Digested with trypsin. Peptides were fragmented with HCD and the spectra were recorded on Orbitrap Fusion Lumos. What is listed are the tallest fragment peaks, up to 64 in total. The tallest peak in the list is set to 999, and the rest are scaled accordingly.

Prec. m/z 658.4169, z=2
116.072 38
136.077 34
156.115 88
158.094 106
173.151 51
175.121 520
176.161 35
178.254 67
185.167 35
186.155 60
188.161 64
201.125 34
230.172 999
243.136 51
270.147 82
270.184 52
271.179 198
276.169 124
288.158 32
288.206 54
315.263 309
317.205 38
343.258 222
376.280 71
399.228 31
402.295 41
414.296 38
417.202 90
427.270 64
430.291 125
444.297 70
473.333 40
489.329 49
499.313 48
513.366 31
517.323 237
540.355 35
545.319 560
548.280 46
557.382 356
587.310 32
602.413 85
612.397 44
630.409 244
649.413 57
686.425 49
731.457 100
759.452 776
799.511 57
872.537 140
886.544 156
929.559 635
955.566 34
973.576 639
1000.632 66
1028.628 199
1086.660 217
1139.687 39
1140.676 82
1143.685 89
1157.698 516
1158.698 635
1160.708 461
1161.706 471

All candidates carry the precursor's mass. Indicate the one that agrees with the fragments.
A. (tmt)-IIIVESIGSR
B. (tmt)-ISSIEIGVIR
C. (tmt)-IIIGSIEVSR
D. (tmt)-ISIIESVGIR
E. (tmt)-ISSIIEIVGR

Option B: (tmt)-ISSIEIGVIR.

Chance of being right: 99%
Explained peaks: y1-NH3 = 158.09, y1 = 175.12, int SI = 201.13, whole tag = 230.17, int IE = 243.14, int SSI-H2O = 270.15, int IGV = 270.18, y2-NH3 = 271.18, int SSI = 288.16, y2 = 288.21, a1 = 315.26, b1 = 343.26, int EIGV = 399.23, a2 = 402.30, int SSIE = 417.20, y4-NH3 = 427.27, b2 = 430.29, y4 = 444.30, a3 = 489.33, b3-H2O = 499.31, b3 = 517.32, y5-NH3 = 540.36, y5 = 557.38, a4 = 602.41, b4-H2O = 612.40, b4 = 630.41, parent-H2O^2 = 649.41, y6 = 686.43, a5 = 731.46, b5 = 759.45, y7 = 799.51, b6 = 872.54, y8 = 886.54, b7 = 929.56, y9-H2O = 955.57, y9 = 973.58, a8 = 1000.63, b8 = 1028.63